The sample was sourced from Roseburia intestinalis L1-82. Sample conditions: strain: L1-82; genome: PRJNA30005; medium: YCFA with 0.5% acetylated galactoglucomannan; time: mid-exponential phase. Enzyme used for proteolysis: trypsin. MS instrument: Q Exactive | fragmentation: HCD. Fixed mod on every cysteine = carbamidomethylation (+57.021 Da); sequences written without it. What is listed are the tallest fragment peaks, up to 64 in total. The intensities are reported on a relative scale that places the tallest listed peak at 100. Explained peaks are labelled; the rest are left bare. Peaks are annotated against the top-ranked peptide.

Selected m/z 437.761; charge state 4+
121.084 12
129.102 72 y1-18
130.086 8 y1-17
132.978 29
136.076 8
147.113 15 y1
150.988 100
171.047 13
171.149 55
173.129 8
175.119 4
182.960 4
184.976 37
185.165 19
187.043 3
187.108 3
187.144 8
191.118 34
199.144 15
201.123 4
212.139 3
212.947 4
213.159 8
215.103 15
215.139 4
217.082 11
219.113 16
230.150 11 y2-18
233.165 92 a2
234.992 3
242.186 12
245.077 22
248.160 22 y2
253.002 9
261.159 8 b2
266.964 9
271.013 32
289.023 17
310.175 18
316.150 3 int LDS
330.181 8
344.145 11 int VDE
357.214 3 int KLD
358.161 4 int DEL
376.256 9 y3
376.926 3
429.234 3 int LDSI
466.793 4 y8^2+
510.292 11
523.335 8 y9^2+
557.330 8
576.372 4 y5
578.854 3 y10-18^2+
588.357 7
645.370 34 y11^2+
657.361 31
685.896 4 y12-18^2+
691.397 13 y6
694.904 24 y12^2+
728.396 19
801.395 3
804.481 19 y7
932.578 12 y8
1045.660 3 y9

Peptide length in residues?
15 residues in total.

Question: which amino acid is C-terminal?
It is lysine (K).

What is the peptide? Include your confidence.
FIVVDELKLDSIKTK
Reliability: 99%
Close rivals: none

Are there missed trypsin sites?
The sequence shows 2: after K8 and K13.

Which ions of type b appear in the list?
b2.